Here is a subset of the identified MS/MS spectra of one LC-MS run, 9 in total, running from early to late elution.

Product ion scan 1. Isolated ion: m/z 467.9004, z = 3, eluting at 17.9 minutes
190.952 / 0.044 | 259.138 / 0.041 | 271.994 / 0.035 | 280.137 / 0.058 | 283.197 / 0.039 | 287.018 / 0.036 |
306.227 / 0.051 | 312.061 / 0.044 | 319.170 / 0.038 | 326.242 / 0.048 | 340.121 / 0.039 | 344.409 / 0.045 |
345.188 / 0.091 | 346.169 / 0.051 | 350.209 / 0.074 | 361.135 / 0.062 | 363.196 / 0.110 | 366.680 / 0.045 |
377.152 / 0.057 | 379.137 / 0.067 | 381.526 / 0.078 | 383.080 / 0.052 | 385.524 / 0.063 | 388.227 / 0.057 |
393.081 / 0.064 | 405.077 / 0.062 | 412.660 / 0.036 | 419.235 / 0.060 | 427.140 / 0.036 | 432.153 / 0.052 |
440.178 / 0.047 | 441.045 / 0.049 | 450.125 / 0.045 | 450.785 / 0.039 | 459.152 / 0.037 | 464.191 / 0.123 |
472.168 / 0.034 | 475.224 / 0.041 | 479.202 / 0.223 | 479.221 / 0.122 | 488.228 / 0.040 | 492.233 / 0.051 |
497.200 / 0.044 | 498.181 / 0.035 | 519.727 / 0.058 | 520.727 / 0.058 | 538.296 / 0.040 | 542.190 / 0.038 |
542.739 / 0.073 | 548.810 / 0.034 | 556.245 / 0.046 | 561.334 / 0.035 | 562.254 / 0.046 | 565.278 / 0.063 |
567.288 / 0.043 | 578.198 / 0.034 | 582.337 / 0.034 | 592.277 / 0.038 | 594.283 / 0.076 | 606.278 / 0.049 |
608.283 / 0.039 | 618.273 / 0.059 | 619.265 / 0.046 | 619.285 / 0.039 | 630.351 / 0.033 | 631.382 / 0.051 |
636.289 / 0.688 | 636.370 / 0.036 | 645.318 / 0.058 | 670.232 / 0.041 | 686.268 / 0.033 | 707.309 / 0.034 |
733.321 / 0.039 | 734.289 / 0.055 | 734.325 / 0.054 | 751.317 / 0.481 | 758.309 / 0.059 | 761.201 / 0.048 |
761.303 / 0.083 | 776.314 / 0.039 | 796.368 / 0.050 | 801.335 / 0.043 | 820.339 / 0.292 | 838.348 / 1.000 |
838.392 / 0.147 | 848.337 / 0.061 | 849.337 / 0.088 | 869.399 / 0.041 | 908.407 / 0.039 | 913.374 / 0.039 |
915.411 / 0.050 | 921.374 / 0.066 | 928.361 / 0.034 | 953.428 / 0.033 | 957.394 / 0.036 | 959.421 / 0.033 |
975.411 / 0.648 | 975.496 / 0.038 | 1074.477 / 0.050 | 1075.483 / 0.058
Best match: LTLVHSDGSETSR
ID confidence: 0.99
Close rivals: none
Bond coverage: 8 of 12
Identified fragments: [(838.348, "y8"), (636.289, "y6"), (975.411, "y9"), (751.317, "y7"), (820.339, "y8-H2O"), (479.202, "y9-H2O^2+"), (363.196, "y3"), (345.188, "y3-H2O"), (594.283, "y11^2+"), (618.273, "y6-H2O"), (1075.483, "y10 M+1"), (734.289, "y7-NH3"), (346.169, "y3-NH3"), (492.233, "y4"), (1074.477, "y10"), (619.265, "y6-NH3"), (340.121, "int HSD"), (957.394, "y9-H2O")]

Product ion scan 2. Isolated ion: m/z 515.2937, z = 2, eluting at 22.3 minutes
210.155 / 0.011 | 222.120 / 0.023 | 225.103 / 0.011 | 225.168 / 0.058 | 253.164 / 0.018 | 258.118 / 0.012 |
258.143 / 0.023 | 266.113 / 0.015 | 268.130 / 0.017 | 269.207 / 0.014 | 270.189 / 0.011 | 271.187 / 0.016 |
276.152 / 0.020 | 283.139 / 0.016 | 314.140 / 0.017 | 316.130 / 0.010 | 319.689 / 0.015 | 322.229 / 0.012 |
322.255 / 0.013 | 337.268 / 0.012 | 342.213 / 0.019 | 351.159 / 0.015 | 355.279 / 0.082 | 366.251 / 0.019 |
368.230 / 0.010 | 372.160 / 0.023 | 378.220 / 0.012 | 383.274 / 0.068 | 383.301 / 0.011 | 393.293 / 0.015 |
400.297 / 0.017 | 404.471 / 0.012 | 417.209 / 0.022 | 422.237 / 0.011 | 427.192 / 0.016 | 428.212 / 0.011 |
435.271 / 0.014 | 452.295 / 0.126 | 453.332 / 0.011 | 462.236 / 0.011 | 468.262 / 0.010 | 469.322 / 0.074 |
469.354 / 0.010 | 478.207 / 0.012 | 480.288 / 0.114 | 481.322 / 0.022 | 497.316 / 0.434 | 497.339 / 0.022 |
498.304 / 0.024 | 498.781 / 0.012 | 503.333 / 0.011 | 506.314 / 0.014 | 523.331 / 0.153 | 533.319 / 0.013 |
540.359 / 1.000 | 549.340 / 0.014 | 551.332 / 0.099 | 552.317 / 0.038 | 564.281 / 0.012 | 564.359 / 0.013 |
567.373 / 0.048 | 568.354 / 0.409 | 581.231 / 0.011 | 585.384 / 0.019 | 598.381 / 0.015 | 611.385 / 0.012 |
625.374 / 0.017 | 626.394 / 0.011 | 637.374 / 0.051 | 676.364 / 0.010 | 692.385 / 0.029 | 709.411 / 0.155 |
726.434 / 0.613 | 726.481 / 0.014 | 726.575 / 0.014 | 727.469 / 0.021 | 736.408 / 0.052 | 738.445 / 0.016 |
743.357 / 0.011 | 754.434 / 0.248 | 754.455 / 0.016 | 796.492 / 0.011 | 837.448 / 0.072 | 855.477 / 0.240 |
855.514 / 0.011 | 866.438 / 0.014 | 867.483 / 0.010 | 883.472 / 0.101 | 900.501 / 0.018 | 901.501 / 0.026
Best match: RLINAWEK
ID confidence: 0.99
Close rivals: none
Bond coverage: 6 of 7
Identified fragments: [(540.359, "a5"), (726.434, "a6"), (497.316, "b4"), (568.354, "b5"), (754.434, "b6"), (855.477, "y7-H2O"), (480.288, "b4-NH3"), (883.472, "b7"), (551.332, "b5-NH3"), (355.279, "a3"), (469.322, "a4"), (383.274, "b3"), (258.143, "y2-H2O"), (276.152, "y2"), (366.251, "b3-NH3"), (253.164, "b2-NH3"), (866.438, "b7-NH3"), (270.189, "b2"), (743.357, "y6-NH3"), (462.236, "y3")]

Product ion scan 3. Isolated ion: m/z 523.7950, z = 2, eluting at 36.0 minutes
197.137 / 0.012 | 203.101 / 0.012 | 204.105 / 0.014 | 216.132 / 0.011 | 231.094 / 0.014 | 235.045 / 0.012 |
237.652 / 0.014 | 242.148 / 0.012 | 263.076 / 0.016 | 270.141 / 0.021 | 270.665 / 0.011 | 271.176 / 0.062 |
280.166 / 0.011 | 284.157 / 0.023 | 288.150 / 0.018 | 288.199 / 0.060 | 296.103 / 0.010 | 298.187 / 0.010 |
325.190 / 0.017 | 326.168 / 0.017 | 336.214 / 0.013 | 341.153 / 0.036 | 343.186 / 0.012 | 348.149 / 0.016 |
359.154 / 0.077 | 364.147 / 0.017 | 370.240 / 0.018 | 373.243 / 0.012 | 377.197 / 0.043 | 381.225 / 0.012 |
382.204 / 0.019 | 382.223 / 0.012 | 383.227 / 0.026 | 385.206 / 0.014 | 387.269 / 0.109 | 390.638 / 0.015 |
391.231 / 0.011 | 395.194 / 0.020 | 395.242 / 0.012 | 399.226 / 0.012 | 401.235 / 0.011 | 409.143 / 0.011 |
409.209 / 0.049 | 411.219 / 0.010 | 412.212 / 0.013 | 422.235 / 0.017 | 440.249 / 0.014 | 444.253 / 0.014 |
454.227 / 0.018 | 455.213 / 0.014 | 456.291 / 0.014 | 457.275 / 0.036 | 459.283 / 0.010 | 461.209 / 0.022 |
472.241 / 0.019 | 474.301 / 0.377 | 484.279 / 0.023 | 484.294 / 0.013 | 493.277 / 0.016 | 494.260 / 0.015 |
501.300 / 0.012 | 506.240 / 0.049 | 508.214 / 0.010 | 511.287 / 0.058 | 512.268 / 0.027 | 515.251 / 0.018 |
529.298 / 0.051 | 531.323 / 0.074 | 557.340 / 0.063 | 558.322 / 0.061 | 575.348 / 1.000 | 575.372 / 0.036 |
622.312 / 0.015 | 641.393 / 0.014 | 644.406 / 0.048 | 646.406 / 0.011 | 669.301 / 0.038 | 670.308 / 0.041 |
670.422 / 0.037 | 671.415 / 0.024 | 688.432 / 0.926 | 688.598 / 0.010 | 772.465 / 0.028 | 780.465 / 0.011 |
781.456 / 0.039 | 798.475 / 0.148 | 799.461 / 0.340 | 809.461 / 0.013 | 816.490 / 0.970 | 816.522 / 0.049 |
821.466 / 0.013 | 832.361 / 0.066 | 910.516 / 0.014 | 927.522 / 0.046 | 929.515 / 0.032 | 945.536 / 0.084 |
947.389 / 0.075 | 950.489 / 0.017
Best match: TEQLTSVIR
ID confidence: 0.99
Close rivals: none
Bond coverage: 7 of 8
Identified fragments: [(575.348, "y5"), (816.490, "y7"), (688.432, "y6"), (474.301, "y4"), (799.461, "y7-NH3"), (798.475, "y7-H2O"), (387.269, "y3"), (945.536, "y8"), (359.154, "b3"), (557.340, "y5-H2O"), (271.176, "y2-NH3"), (558.322, "y5-NH3"), (288.199, "y2"), (927.522, "y8-H2O"), (670.422, "y6-H2O"), (457.275, "y4-NH3"), (472.241, "b4"), (370.240, "y3-NH3"), (454.227, "b4-H2O"), (455.213, "b4-NH3"), (237.652, "y4^2+"), (231.094, "b2"), (456.291, "y4-H2O"), (242.148, "int QL"), (203.101, "a2"), (401.235, "int LTSV")]

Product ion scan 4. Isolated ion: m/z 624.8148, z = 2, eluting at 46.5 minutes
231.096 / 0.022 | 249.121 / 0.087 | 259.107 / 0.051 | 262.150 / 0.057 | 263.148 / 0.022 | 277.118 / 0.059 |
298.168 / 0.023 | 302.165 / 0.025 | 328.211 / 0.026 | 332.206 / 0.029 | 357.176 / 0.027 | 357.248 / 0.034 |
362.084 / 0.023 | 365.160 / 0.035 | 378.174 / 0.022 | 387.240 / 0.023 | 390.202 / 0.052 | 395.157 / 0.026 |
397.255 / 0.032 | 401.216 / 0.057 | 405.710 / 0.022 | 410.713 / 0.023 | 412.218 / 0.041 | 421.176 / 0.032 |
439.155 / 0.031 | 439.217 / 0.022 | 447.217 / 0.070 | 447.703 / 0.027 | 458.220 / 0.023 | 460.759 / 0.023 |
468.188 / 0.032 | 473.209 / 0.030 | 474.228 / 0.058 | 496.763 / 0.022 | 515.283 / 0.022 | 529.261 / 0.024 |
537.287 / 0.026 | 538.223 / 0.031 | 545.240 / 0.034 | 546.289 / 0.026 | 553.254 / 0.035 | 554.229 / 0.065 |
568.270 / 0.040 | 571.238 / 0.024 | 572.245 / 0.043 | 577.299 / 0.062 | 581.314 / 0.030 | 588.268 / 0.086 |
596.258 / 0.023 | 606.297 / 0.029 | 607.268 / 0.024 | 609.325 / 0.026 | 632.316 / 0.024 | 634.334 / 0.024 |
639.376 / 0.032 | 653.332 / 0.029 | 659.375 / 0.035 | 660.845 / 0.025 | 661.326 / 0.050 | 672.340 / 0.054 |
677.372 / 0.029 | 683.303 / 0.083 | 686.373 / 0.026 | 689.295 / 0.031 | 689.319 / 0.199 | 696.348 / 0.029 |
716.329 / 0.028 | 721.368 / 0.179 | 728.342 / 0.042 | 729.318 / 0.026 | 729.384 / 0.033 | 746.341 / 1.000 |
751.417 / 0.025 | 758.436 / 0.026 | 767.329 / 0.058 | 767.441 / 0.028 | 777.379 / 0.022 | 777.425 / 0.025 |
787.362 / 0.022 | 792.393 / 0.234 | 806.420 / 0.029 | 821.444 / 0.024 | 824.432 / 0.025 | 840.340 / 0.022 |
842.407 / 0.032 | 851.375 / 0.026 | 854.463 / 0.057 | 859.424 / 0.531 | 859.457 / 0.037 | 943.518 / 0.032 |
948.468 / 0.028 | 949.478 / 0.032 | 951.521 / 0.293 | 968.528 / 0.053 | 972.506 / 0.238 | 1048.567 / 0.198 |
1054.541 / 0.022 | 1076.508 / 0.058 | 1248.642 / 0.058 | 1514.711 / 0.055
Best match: EFLIGTNPDSR
ID confidence: 0.99
Close rivals: none
Bond coverage: 7 of 10
Identified fragments: [(746.341, "y7"), (859.424, "y8"), (972.506, "y9"), (689.319, "y6"), (249.121, "a2"), (588.268, "y5"), (277.118, "b2"), (474.228, "y4"), (262.150, "y2"), (390.202, "b3"), (259.107, "b2-H2O"), (365.160, "y7-NH3^2+"), (729.318, "y7-NH3")]

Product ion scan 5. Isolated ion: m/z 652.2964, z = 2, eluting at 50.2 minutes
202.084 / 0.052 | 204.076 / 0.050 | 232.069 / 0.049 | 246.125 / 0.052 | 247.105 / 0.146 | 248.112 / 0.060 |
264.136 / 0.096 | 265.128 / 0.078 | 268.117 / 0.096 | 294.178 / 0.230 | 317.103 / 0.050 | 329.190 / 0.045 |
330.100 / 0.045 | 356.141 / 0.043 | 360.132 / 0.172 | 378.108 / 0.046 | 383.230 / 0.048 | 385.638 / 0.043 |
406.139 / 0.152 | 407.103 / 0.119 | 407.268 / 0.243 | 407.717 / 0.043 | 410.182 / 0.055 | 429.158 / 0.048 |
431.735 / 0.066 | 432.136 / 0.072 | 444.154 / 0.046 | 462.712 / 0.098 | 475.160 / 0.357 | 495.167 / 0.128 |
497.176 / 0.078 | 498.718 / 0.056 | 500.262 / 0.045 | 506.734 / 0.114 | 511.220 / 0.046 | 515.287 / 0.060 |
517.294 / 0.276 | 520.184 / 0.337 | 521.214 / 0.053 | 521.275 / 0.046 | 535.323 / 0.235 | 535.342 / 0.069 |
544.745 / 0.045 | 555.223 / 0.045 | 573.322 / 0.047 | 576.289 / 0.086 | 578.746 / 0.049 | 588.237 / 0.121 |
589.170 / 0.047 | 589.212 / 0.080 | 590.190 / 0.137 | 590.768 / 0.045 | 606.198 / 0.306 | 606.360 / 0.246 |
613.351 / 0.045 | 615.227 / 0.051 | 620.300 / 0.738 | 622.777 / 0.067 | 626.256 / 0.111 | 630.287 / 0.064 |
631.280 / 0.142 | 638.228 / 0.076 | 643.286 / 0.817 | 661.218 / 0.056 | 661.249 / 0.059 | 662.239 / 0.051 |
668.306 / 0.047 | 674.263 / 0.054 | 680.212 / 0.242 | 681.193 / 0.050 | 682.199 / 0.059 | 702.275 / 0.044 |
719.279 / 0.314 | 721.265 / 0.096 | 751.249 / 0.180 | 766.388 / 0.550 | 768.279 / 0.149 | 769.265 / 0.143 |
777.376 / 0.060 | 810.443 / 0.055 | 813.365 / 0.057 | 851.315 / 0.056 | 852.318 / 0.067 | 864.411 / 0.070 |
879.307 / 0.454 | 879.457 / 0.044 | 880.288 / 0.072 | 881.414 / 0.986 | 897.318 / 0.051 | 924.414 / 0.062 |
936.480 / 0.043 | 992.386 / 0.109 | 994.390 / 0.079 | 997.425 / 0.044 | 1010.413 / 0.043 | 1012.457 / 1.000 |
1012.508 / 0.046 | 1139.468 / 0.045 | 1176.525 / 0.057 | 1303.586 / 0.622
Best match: QYMDC[Carbamidomethyl]AQIFK
ID confidence: 0.99
Close rivals: none
Bond coverage: 7 of 9
Identified fragments: [(1012.457, "y8"), (881.414, "y7"), (643.286, "prec-H2O^2+"), (1303.586, "prec"), (766.388, "y6"), (879.307, "b7-H2O"), (475.160, "int DC[Carbamidomethyl]AQ"), (520.184, "b4-H2O"), (606.360, "y5"), (407.268, "y3"), (680.212, "b5-H2O"), (535.323, "y4"), (294.178, "y2"), (751.249, "b6-H2O"), (360.132, "int C[Carbamidomethyl]AQ"), (406.139, "b3-NH3"), (769.265, "b6"), (407.103, "int MDC[Carbamidomethyl]"), (506.734, "y8^2+"), (992.386, "b8-H2O"), (264.136, "a2"), (880.288, "b7-NH3"), (897.318, "b7"), (681.193, "b5-NH3"), (1139.468, "b9-H2O"), (1010.413, "b8")]

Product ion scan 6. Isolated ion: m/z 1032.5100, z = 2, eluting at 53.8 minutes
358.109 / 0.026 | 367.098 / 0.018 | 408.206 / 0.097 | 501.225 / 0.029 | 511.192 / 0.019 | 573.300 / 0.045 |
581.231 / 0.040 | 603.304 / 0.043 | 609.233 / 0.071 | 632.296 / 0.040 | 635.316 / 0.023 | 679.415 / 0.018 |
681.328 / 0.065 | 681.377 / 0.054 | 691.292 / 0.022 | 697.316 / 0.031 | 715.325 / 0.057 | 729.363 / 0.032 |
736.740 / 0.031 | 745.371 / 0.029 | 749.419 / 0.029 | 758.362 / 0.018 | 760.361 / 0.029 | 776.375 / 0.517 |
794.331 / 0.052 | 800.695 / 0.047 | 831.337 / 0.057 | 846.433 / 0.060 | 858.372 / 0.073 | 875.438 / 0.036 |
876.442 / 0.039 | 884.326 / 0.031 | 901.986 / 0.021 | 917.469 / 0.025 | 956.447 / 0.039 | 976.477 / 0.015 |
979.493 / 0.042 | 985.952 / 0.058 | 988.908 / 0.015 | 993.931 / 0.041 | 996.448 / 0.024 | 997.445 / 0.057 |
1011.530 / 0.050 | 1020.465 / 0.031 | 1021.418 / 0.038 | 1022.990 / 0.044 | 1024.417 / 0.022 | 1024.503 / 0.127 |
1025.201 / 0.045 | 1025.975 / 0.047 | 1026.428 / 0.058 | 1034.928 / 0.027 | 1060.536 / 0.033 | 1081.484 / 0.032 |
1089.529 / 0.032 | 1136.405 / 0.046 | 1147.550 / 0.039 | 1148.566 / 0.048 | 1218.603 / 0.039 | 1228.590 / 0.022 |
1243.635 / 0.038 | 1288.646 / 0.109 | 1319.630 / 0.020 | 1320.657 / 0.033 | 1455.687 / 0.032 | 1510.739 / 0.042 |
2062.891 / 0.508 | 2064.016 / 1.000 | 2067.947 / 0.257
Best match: ILEEM[Oxidation]ITAGNTVPGDVSSSK
ID confidence: 0.90
Close rivals: none
Bond coverage: 8 of 19
Identified fragments: [(2064.016, "prec"), (776.375, "y8"), (1288.646, "b12"), (408.206, "y4"), (846.433, "b7"), (681.377, "b6-CH4SO"), (632.296, "b5"), (1218.603, "y13"), (876.442, "y9 M+1"), (1147.550, "y12"), (875.438, "y9"), (745.371, "b6"), (917.469, "b8"), (1319.630, "y14"), (758.362, "y8-H2O"), (976.477, "y10")]

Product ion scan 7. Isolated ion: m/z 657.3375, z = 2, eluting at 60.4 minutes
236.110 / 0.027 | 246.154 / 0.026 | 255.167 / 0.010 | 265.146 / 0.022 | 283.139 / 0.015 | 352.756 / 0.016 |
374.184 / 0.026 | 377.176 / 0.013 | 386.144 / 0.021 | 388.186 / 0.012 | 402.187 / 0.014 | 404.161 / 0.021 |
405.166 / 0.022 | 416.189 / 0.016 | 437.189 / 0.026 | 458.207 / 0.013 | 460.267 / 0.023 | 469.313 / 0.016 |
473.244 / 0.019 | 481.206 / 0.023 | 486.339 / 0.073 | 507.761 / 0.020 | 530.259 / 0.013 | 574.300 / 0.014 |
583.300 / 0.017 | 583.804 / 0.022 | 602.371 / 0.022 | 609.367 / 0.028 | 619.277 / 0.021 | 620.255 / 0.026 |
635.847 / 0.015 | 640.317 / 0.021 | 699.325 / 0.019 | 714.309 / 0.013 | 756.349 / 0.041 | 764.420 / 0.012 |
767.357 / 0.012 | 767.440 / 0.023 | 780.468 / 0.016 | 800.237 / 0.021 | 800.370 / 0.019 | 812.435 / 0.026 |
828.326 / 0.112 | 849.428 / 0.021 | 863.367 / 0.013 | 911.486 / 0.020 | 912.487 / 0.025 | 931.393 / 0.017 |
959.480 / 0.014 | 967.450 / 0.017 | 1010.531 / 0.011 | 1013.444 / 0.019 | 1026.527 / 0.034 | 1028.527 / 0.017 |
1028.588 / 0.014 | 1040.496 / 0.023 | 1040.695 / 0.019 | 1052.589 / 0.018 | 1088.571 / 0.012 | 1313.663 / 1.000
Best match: MRDFYDLVVR
ID confidence: 0.90
Close rivals: none
Bond coverage: 5 of 9
Identified fragments: [(1313.663, "prec"), (828.326, "b6"), (486.339, "y4"), (1026.527, "y8"), (1040.496, "b8"), (583.804, "y9-NH3^2+ M+1"), (386.144, "b3-NH3"), (911.486, "y7"), (583.300, "y9-NH3^2+"), (469.313, "y4-NH3"), (764.420, "y6")]

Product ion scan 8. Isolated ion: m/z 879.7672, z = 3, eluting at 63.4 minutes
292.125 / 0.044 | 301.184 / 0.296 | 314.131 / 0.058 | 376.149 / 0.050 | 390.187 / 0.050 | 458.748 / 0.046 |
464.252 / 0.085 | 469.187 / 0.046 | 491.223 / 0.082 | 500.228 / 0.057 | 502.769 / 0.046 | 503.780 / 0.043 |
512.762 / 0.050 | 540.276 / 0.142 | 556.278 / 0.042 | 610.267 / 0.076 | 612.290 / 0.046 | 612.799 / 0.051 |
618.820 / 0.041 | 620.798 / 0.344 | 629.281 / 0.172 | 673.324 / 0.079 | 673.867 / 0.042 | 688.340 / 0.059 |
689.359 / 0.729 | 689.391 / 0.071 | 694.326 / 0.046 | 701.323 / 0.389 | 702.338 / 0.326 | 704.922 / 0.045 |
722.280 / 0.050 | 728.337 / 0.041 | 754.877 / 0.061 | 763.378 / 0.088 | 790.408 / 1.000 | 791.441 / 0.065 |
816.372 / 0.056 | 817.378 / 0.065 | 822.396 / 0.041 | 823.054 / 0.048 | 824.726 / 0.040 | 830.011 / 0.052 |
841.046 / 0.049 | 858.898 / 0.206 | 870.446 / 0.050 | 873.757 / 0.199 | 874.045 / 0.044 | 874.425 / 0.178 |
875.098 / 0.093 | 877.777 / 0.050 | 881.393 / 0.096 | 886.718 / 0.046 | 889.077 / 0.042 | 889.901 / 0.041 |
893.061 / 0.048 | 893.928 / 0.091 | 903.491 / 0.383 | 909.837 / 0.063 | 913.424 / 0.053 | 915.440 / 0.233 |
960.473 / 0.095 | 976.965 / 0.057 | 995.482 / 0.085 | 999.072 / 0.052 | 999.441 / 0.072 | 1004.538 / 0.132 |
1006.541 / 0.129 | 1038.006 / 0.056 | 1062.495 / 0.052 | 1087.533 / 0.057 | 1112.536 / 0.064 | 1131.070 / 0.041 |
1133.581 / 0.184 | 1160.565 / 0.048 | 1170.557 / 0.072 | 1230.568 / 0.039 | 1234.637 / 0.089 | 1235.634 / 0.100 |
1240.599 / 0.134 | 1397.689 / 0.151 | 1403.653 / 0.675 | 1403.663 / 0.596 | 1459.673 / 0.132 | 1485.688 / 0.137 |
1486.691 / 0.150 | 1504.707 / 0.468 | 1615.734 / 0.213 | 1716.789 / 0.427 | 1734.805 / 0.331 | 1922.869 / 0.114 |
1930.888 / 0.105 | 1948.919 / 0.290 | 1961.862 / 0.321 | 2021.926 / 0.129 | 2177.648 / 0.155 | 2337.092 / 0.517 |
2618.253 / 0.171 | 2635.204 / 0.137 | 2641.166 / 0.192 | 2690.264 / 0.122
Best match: TYDHIAPGGSLQYTETITPQYPGK
ID confidence: 0.99
Close rivals: none
Bond coverage: 12 of 23
Identified fragments: [(790.408, "y7"), (689.359, "y6"), (1403.663, "b13"), (2337.092, "b21"), (1504.707, "b14"), (1716.789, "b16-H2O"), (701.323, "b6"), (903.491, "y8"), (620.798, "b12^2+"), (1734.805, "b16"), (702.338, "b13^2+"), (301.184, "y3"), (1948.919, "b18"), (915.440, "b17-H2O^2+"), (1615.734, "b15-H2O"), (858.898, "b16-H2O^2+"), (873.757, "prec-H2O^3+"), (1133.581, "y10"), (1397.689, "y12"), (1486.691, "b14-H2O"), (540.276, "int PGGSLQ"), (1240.599, "b12"), (1004.538, "y9"), (1930.888, "b18-H2O"), (1235.634, "y11 M+1"), (960.473, "y18-NH3^2+"), (1234.637, "y11"), (763.378, "y13^2+"), (464.252, "y4"), (995.482, "y19-H2O^2+"), (491.223, "b10-H2O^2+"), (673.324, "a6"), (999.441, "b10"), (817.378, "b15^2+"), (1112.536, "b11"), (754.877, "y13-NH3^2+"), (1087.533, "b20^2+"), (500.228, "b10^2+"), (502.769, "y9^2+"), (612.290, "b12-NH3^2+")]

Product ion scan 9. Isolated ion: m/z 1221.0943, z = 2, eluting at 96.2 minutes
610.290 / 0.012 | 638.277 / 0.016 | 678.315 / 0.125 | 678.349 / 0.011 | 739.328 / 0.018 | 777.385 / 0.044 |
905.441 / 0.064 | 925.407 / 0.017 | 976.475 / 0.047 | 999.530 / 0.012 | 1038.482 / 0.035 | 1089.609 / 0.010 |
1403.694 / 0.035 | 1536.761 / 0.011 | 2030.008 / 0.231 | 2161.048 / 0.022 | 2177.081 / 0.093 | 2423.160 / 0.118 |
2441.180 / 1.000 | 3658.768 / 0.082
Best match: TYFPETWIWQLSQVGNAGSTR
ID confidence: 0.90
Close rivals: none
Bond coverage: 7 of 20
Identified fragments: [(2441.180, "prec"), (2030.008, "y18"), (2177.081, "y19"), (976.475, "y10"), (1038.482, "b8"), (1403.694, "y13"), (739.328, "b6"), (925.407, "b7"), (638.277, "b5")]

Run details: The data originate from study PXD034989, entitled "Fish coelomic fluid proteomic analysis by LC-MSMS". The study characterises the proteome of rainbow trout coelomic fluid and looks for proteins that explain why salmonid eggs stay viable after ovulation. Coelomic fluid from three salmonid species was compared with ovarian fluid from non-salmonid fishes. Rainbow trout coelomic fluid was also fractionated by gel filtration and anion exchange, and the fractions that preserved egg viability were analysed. Digested with trypsin. Acquisition was done on timsTOF Pro.